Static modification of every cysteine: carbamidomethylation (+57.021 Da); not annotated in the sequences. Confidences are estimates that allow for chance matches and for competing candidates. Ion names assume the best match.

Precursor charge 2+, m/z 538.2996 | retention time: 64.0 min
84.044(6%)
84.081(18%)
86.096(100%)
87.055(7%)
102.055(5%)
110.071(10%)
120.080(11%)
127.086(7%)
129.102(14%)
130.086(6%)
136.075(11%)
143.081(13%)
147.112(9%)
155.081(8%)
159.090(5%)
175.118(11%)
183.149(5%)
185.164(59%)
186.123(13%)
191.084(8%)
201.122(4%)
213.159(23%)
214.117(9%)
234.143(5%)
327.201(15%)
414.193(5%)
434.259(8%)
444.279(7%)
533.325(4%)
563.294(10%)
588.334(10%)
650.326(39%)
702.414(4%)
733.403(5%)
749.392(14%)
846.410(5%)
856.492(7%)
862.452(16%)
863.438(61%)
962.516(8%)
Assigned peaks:
  175.12 y1
  563.29 y5
  650.33 y6
  749.39 y7
  863.44 y8
  213.16 b2
  327.20 b3
  846.41 y8-NH3
  185.16 a2
  186.12 int. VN-CO
  214.12 int. VN
  86.10 imm(L/I)
  87.06 imm(N)
Candidates, best first:
#1 IVNVSSVMAR: very high, 98%
Molecular formula: C45H82N14O14S
Mass error: -0.9 ppm
Bonds covered: 5 of 9
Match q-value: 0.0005
Neutral mass: 1074.585 Da

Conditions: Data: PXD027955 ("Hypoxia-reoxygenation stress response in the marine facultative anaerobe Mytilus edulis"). Taxon: Mytilus edulis. Sample details: material: digestive gland mitochondria; extract: phosphoprotein enrichment; treatment: normoxic control. Cleavage enzyme: trypsin. The instrument in this experiment was Q Exactive.